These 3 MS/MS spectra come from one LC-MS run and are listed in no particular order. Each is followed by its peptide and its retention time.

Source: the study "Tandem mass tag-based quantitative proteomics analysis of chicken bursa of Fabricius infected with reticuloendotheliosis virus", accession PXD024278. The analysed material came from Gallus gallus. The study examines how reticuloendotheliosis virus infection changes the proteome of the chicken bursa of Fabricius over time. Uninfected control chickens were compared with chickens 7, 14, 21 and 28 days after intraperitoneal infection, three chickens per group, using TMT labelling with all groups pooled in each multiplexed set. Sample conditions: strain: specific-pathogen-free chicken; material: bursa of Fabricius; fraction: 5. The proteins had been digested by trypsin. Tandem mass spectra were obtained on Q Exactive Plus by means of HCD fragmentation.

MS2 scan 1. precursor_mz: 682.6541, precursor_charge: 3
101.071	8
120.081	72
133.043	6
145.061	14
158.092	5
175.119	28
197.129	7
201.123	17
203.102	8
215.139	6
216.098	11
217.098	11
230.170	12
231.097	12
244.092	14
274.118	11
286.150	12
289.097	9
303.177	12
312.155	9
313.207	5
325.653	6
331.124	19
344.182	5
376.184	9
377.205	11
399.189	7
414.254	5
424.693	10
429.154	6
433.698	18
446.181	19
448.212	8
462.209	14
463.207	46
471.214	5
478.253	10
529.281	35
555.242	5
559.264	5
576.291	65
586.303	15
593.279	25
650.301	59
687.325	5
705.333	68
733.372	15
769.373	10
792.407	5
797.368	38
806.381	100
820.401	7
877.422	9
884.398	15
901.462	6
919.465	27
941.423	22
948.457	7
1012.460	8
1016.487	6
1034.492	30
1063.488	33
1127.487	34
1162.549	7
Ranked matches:
#1 (+229.16)-M(+15.99)TN(+0.98)GFSGADLTEIC(+57.02)QR [0.99]
Marked peaks: 101.071: immonium Q, 120.081: immonium F, 133.043: immonium C(cam), 145.061: SG internal, 158.092: y1-NH3, 175.119: y1, 197.129: LT-H2O internal, 203.102: TE-CO internal, 215.139: LT internal, 216.098: SGA internal, 230.170: whole tag, 231.097: TE internal, 244.092: GAD internal, 286.150: y2-NH3, 289.097: C(+57.02)Q internal, 303.177: y2, 331.124: SGAD internal, 344.182: LTE internal, 377.205: b1, 414.254: b2-CH4SO, 446.181: y3-NH3, 463.207: y3, 478.253: b2, 529.281: b3-CH4SO, 559.264: y4-NH3, 576.291: y4, 586.303: b4-CH4SO, 593.279: b3, 650.301: b4, 687.325: y5-H2O, 705.333: y5, 733.372: b5-CH4SO, 769.373: a5, 797.368: b5, 806.381: y6, 820.401: b6-CH4SO, 877.422: b7-CH4SO, 884.398: b6, 901.462: y7-H2O, 919.465: y7, 941.423: b7, 948.457: b8-CH4SO, 1012.460: b8, 1016.487: y8-H2O, 1034.492: y8, 1063.488: b9-CH4SO, 1127.487: b9, 1162.549: y10
tR = 22.9 min

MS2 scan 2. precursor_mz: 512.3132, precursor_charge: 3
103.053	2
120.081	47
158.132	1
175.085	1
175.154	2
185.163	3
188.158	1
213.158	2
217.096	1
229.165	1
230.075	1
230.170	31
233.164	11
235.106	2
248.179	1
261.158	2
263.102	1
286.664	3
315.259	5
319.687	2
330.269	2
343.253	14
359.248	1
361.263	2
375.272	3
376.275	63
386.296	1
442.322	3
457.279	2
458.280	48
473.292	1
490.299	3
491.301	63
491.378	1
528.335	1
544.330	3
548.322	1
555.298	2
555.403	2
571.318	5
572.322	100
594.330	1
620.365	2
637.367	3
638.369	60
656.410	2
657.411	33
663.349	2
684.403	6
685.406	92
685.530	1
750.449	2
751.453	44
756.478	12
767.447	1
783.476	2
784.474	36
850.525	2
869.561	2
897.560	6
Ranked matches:
#1 (+229.16)-LN(+0.98)NLVLFDK(+229.16) [0.98]
Marked peaks: 120.081: immonium F, 185.163: LV-CO internal, 213.158: LV internal, 230.075: N(+0.98)N internal, 230.170: whole tag, 233.164: LF-CO internal, 235.106: FD-CO internal, 261.158: LF internal, 263.102: FD internal, 315.259: a1, 319.687: y3++, 343.253: b1, 359.248: y1-NH3, 376.275: y1, 458.280: b2, 473.292: y2-H2O, 491.301: y2, 544.330: a3, 555.298: b3-NH3, 572.322: b3, 620.365: y3-H2O, 638.369: y3, 657.411: a4, 685.406: b4, 751.453: y4, 756.478: a5, 767.447: b5-NH3, 784.474: b5, 850.525: y5, 869.561: a6, 897.560: b6
tR = 32.0 min

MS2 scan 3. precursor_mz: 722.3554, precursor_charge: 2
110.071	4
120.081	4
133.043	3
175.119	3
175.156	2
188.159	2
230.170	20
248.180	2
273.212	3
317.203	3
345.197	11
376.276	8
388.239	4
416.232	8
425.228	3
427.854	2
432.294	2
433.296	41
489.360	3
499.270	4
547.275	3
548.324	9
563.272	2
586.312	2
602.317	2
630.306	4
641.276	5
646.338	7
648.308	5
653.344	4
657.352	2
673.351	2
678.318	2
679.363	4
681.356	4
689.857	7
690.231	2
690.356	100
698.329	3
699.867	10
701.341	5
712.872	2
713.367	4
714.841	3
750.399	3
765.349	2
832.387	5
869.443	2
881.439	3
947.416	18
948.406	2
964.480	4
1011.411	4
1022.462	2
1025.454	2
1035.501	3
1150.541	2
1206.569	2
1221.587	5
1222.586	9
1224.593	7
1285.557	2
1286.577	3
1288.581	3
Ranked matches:
#1 (+229.16)-DAM(+15.99)MAMN(+0.98)GK(+229.16) [0.90]
#2 (+229.16)-DAMM(+15.99)AMN(+0.98)GK(+229.16) [0.10]
Marked peaks for the leading candidate: 230.170: whole tag, 317.203: a1, 345.197: b1, 376.276: y1, 388.239: a2, 416.232: b2, 433.296: y2, 499.270: b3-CH4SO, 548.324: y3, 563.272: b3, 679.363: y4, 690.356: parent-CH4SO++, 750.399: y5, 765.349: b5, 832.387: b6-CH4SO, 881.439: y6, 947.416: b7-CH4SO, 964.480: y7-CH4SO, 1011.411: b7
tR = 15.7 min